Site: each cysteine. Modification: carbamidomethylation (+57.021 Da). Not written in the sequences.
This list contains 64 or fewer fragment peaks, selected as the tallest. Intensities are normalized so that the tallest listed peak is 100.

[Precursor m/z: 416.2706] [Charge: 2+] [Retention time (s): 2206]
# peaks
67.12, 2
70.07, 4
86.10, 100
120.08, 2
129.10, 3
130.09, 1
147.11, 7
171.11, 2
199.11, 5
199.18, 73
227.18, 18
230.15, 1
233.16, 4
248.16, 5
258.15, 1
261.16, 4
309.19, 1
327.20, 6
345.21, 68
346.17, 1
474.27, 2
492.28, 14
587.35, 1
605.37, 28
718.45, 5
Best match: LILFPTK
Assignment confidence: confident
PTMs: none
Intensity explained: 99%
Cleavages seen: 6 of 6
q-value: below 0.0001
Species: Nezara viridula
Measured neutral mass: 830.527 Da
What each peak is: 147.11 is y1, 248.16 is y2, 345.21 is y3, 492.28 is y4, 605.37 is y5, 718.45 is y6, 227.18 is b2, 129.10 is y1-H2O, 130.09 is y1-NH3, 230.15 is y2-H2O, 327.20 is y3-H2O, 474.27 is y4-H2O, 587.35 is y5-H2O, 199.18 is a2, 171.11 is int. PT-CO, 199.11 is int. PT, 233.16 is int. LF-CO, 261.16 is int. LF, 346.17 is int. FPT, 70.07 is immonium P, 86.10 is immonium L/I, 120.08 is immonium F

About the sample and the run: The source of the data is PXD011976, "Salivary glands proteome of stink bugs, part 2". The sample derives from Nezara viridula. Sample conditions: material: salivary glands; sex and stage: mature female; extract: soluble protein extract, trypsin digest. Digestion was done with trypsin. Instrument used: Q Exactive Plus.